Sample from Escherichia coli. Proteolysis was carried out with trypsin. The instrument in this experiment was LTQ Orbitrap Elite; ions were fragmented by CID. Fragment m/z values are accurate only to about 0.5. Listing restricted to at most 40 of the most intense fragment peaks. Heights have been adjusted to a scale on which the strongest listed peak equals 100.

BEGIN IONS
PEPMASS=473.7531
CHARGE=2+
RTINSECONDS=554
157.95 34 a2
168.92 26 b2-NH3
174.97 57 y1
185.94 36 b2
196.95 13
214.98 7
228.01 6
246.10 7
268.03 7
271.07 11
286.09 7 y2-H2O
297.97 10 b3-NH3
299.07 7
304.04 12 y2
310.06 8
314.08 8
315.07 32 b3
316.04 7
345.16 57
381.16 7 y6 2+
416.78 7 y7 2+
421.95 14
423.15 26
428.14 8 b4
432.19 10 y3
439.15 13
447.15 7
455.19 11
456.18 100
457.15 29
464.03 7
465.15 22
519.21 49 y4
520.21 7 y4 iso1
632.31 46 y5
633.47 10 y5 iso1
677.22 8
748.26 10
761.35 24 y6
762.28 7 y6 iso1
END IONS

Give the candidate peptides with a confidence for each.
NAELSKER (99%)